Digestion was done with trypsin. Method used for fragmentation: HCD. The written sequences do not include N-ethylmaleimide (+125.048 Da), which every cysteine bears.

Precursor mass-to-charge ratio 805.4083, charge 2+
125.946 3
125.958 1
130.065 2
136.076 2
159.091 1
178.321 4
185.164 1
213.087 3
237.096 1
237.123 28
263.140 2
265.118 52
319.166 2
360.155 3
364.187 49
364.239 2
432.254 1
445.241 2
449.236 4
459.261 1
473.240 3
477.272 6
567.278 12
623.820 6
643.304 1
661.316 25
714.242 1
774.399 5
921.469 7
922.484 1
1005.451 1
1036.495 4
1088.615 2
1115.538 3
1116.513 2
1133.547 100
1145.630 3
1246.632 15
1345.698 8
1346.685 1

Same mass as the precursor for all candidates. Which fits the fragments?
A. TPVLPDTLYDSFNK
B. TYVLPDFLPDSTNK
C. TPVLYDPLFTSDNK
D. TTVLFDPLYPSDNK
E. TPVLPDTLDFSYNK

TYVLPDFLPDSTNK, labeled B. Matches among the b and y ions: 0 for A, 13 for B, 2 for C, 1 for D and 0 for E.

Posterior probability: 0.99
Ion assignments:
| m/z | ion |
|---|---|
| 136.076 | Imm-Y |
| 213.087 | PD internal |
| 237.123 | a2 |
| 263.140 | YV internal |
| 265.118 | b2 |
| 360.155 | PDF internal |
| 364.187 | b3 |
| 449.236 | y4 |
| 459.261 | b4-H2O |
| 473.240 | LPDF internal |
| 477.272 | b4 |
| 567.278 | y10++ |
| 623.820 | y11++ |
| 643.304 | y6-H2O |
| 661.316 | y6 |
| 774.399 | y7 |
| 921.469 | y8 |
| 1036.495 | y9 |
| 1115.538 | y10-H2O |
| 1116.513 | y10-NH3 |
| 1133.547 | y10 |
| 1246.632 | y11 |
| 1345.698 | y12 |